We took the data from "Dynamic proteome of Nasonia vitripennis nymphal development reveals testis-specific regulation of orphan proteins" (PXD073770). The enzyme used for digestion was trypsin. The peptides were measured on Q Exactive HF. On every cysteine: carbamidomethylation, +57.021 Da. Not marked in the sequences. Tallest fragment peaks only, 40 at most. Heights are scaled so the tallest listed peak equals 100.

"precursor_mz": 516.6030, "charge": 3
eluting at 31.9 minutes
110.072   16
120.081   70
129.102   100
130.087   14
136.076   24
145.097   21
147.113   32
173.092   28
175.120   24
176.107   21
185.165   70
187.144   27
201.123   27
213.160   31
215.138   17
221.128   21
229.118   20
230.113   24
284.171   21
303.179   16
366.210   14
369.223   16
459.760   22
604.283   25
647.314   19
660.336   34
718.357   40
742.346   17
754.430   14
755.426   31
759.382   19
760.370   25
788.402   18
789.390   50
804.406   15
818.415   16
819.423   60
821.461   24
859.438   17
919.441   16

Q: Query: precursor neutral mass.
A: A neutral mass of 1546.787 Da follows from (m/z − 1.00728) × 3.

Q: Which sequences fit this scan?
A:
1. VKIGM(ox)DVAASEFHK: 0.98

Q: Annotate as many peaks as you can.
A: 147.113 = y1, 284.171 = y2, 647.314 = y5, 718.357 = y6, 789.390 = y7, 604.283 = y11^2+, 660.336 = b6, 129.102 = y1-18, 130.087 = y1-17, 230.113 = AAS internal, 110.072 = immonium H, 120.081 = immonium F

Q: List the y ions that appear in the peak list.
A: y1, y2, y5, y6, y7 and y11.

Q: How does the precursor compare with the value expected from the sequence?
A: Theoretical m/z = 516.6011, thus error = +3.7 ppm.

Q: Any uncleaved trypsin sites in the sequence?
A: Cleavage was missed after K2, for a total of 1.

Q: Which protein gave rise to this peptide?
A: Enolase (A0A7M7GCS8), residues 306 to 319 (not unique: other genes encoding it, 2).